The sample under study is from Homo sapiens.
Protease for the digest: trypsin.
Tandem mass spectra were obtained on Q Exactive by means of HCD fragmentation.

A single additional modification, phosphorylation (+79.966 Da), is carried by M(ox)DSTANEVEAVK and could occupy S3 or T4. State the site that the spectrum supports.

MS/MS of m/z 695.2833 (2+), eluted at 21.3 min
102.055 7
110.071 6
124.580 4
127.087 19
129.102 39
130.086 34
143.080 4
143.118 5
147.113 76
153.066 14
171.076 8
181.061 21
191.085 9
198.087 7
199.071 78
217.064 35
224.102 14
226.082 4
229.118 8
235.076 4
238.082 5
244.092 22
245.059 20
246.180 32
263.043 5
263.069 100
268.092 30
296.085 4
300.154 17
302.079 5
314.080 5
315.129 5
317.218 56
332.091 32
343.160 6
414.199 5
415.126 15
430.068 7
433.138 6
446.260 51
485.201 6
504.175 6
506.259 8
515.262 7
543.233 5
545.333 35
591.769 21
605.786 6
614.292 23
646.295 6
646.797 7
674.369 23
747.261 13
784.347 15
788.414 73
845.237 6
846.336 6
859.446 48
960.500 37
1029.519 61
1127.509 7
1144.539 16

The fragment evidence, b3 at 430.068 and y9 at 960.500, agrees with S3 but not with T4. S3 is the modified position, so the peptide reads M(ox)DS(ph)TANEVEAVK.

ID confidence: confident, 99%
Peak labels: 263.069 b2, 199.071 b2-CH4SO, 147.113 y1, 788.414 y7, 1029.519 y10-H3PO4, 317.218 y3, 446.260 y4, 859.446 y8, 129.102 y1-H2O, 960.500 y9, 545.333 y5, 130.086 y1-NH3, 332.091 b3-H3PO4, 246.180 y2, 674.369 y6, 244.092 internal-NE, 245.059 b2-H2O, 300.154 internal-VEA, 1144.539 y11-H3PO4, 747.261 b7-H3PO4, 229.118 internal-EV, 646.797 precursor-H3PO4^2 M+1, 102.055 Imm-E, 430.068 b3, 1127.509 y10, 515.262 y10-H3PO4^2, 845.237 b7, 846.336 b8-H3PO4, 343.160 internal-NEV, 646.295 precursor-H3PO4^2, 433.138 b4-H3PO4, 504.175 b5-H3PO4, 315.129 internal-ANE, 414.199 internal-ANEV, 226.082 internal-NE-H2O, 235.076 a2